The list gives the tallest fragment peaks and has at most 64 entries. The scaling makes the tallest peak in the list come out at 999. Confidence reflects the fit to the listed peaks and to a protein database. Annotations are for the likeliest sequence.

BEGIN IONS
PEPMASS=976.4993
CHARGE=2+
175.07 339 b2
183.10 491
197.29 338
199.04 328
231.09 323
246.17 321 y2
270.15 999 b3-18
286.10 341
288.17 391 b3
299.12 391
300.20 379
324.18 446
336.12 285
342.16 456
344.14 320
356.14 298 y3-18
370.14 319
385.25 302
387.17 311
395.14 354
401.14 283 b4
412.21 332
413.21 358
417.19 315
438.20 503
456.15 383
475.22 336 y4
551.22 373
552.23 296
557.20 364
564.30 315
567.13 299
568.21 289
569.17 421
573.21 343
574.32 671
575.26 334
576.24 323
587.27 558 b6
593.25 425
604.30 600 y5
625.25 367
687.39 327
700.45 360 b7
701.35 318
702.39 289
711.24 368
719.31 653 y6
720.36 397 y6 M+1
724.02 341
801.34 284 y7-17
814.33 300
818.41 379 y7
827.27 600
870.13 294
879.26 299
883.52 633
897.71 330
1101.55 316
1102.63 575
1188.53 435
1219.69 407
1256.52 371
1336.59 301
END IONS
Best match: SSIIDALSTM[+15.9949]VVDETQVK (0.99)
Calculated monoisotopic mass: 1950.9820 Da
Precursor mass error: +1.1 ppm
Matched intensity: 25%
Backbone bonds with an ion: 10 of 17
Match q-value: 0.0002

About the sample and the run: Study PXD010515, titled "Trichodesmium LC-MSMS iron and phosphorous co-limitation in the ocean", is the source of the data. The origin of the sample is Trichodesmium erythraeum IMS101. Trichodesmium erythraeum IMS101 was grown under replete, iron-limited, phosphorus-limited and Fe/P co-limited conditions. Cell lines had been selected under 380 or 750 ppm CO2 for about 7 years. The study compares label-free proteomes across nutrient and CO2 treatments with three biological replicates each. Experimental condition: strain: IMS101. Digestion of the proteins employed trypsin. MS used: Orbitrap Fusion. Fragment tolerance: 0.5 m/z.